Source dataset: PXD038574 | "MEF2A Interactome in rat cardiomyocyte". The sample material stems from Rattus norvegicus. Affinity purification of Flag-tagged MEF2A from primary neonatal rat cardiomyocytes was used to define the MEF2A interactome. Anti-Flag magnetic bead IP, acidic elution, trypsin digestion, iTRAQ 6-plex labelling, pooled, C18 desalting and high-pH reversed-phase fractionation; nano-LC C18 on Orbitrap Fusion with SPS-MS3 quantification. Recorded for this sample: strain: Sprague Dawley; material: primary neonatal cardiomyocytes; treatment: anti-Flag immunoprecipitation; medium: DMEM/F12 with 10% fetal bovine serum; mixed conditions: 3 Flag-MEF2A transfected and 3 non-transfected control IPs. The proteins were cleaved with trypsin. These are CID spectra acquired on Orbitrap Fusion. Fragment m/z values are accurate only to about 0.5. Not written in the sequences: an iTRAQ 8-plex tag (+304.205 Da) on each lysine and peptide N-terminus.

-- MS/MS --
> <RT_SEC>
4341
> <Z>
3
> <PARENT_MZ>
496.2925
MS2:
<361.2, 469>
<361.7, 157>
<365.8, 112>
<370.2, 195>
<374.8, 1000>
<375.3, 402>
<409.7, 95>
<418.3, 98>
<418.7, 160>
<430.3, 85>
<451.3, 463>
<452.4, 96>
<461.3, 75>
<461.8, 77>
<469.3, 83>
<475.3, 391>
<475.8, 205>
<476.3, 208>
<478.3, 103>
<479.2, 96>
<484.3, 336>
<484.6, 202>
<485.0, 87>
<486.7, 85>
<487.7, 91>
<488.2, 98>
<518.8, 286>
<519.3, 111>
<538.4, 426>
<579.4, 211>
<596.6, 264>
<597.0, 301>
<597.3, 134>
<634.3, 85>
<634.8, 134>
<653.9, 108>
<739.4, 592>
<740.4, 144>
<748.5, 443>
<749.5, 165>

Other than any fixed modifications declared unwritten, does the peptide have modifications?
Yes. The peptide carries the following: oxidation on M2.

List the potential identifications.
#1 IM(ox)SSPLSK | 99%

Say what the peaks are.
374.8: y4 2+
739.4: b4
361.2: b4-H2O 2+
451.3: y1
748.5: y4
538.4: y2
475.3: b6 2+
518.8: b7 2+
370.2: b4 2+
749.5: y4 isotope
740.4: b4 isotope
418.3: b1 or y5 2+
452.4: y1 isotope
634.3: b3-H2O or y3-NH3
461.8: y6 2+